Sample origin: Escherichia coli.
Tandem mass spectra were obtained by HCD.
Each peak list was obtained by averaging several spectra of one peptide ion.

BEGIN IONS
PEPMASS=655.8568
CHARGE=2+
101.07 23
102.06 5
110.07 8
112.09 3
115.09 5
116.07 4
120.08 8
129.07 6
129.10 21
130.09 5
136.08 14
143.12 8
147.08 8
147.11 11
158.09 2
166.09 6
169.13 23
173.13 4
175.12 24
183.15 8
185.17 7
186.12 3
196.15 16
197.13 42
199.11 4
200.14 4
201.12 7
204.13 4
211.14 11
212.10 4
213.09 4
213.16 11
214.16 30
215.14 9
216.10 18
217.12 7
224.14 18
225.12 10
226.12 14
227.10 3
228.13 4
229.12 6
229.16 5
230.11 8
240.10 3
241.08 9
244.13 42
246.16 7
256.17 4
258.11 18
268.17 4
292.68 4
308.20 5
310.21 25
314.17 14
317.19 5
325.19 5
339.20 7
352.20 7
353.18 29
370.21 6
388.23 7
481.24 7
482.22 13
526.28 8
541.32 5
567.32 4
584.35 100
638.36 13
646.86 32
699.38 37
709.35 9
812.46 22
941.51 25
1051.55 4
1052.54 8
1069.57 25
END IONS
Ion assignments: a1 (101.07) | Imm-E (102.06) | Imm-R-NH3 (112.09) | y1-NH3 (158.09) | int PV-CO (169.13) | y1 (175.12) | int PV (197.13) | int ID-CO (201.12) | int DP (213.09) | a2 (214.16) | b2-H2O (224.14) | b2-NH3 (225.12) | int ID (229.12) | int QE-CO (230.11) | int QE-H2O (240.10) | y2 (246.16) | int QE (258.11) | int PVA (268.17) | y6++ (292.68) | y3 (317.19) | int PVAA (339.20) | b3-H2O (352.20) | b3-NH3 (353.18) | b3 (370.21) | y4 (388.23) | b4-H2O (481.24) | b4-NH3 (482.22) | y10-H2O++ (526.28) | y6-NH3 (567.32) | y6 (584.35) | parent-H2O++ (646.86) | y7 (699.38) | b6-H2O (709.35) | y8 (812.46) | y9 (941.51) | y10-H2O (1051.55) | y10-NH3 (1052.54) | y10 (1069.57)
ID: QLQEIDPVAAAR
Assignment confidence: near certain
Lower-ranked matches: none
Modifications: none; Monoisotopic mass: 1309.6990 Da; Stretches of unproven order: Q1-L2, P7-V8